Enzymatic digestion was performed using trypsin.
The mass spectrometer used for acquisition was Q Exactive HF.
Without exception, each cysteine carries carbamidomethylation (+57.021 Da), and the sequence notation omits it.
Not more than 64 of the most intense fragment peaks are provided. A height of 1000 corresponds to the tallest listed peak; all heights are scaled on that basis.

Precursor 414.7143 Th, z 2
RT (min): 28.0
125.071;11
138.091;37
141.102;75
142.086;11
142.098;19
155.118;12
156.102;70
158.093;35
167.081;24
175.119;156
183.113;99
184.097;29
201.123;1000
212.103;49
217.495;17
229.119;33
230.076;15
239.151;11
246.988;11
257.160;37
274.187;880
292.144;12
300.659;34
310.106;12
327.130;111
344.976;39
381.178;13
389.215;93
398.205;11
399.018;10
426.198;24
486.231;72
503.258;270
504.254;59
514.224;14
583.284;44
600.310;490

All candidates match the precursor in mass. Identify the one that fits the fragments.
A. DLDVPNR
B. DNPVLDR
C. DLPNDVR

Option C. The b and y ions that match come to 4 for A, 4 for B and 7 for C.

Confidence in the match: firm
Identified fragments: 158.09 is y1-NH3; 175.12 is y1; 201.12 is a2; 212.10 is internal-PN; 229.12 is b2; 230.08 is internal-ND; 257.16 is y2-NH3; 274.19 is y2; 292.14 is y5-NH3²⁺; 300.66 is y5²⁺; 327.13 is internal-PND; 389.22 is y3; 426.20 is internal-PNDV; 486.23 is y4-NH3; 503.26 is y4; 583.28 is y5-NH3; 600.31 is y5